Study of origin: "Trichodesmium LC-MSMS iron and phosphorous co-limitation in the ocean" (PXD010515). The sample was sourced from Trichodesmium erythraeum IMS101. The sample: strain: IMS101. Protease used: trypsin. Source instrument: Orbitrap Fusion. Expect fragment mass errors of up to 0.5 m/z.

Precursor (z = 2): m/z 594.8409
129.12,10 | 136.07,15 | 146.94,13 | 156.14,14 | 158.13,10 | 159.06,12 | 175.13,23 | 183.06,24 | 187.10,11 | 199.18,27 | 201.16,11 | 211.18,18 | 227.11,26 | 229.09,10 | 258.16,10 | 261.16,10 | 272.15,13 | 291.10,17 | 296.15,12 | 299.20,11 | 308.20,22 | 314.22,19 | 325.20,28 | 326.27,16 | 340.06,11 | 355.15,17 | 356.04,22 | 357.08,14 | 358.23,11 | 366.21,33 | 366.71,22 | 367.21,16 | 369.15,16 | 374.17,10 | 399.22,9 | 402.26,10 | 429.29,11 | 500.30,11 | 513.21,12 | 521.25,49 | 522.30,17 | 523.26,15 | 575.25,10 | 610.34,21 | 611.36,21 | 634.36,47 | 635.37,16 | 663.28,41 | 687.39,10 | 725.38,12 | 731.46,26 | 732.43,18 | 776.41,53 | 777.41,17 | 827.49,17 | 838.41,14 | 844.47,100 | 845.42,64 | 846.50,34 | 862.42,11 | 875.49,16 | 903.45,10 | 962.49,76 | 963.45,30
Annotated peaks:
136.07,Imm-Y
158.13,y1-NH3
175.13,y1
199.18,a2
227.11,b2
272.15,y2-NH3
296.15,b3-H2O
314.22,b3
369.15,y3-NH3
500.30,y4
663.28,y5
776.41,y6
777.41,y6 isotope
875.49,y7
962.49,y8
963.45,y8 isotope
Rank 1: ILSVIYNPNR (99%)
Molecular formula: C54H89N15O15
Precursor error: +0.8 ppm
Intensity explained: 30%
Bond coverage: 6 of 9
Source protein: Transcriptional regulator, LysR family (Tery_2009, Q113R7)
Species: Trichodesmium erythraeum
Neutral mass: 1187.667 Da